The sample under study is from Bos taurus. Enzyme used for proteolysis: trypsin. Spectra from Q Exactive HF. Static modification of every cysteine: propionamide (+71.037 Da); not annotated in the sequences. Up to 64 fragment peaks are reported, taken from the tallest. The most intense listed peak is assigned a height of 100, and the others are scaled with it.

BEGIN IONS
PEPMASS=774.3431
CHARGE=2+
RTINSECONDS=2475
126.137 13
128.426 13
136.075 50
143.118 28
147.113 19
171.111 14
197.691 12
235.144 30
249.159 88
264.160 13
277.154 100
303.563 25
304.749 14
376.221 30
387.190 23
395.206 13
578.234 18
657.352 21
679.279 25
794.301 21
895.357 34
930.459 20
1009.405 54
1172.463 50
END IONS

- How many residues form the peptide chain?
  It has 12 residues.

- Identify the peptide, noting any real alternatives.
  #1 LYVYNTDTDNCR	99%

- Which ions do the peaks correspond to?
  b2 = 277.154 | a2 = 249.159 | y8 = 1009.405 | imm(Y) = 136.075 | y9 = 1172.463 | y7 = 895.357 | b3 = 376.221 | y5 = 679.279 | y6 = 794.301 | y4 = 578.234

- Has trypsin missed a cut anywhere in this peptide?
  None were missed.

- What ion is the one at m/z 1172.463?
  You are looking at y9 at m/z 1172.463, which corresponds to the last 9 residues (YNTDTDNCR), charge 1+.

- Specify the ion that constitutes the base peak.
  m/z: 277.154 | Ion: b2 | Description: the first 2 residues (LY), charge 1+